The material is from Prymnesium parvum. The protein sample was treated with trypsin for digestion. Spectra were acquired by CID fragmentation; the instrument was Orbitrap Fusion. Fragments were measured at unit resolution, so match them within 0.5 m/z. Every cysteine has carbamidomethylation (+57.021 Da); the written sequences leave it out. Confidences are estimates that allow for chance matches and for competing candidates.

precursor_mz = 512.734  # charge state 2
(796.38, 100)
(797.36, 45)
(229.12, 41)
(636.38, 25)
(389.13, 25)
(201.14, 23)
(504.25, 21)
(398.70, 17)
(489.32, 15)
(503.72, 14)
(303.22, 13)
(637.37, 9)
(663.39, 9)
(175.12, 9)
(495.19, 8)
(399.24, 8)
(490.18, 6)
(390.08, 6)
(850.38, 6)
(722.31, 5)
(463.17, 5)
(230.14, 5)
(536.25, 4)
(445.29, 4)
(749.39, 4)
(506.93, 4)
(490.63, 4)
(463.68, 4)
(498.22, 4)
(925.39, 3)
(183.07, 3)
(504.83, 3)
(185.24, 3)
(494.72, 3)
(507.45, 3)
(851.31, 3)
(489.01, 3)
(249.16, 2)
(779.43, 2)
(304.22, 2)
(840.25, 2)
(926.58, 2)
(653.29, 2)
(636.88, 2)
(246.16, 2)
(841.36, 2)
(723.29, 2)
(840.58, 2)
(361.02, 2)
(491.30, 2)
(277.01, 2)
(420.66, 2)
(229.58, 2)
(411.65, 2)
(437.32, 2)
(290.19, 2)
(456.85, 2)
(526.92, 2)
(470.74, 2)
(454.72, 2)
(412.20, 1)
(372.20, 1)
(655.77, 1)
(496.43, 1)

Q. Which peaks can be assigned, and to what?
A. 175.12 [y1 +R], 303.22 [y2 +Q], 489.32 [y3 +W], 636.38 [y4 +F], 796.38 [y5 +C], 398.70 [y5^2], 925.39 [y6 +E], 229.12 [b2 +VE], 389.13 [b3 +C], 536.25 [b4 +F], 722.31 [b5 +W], 850.38 [b6 +Q], 779.43 [y5-NH3], 201.14 [a2], 503.72 [precursor-H2O^2], 390.08 [b3 13C], 490.18 [y3 13C], 723.29 [b5 13C], 797.36 [y5 13C], 851.31 [b6 13C], 926.58 [y6 13C]

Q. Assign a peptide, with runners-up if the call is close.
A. VECFWQR
P(correct): 99%

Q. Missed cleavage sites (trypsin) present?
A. No site was missed.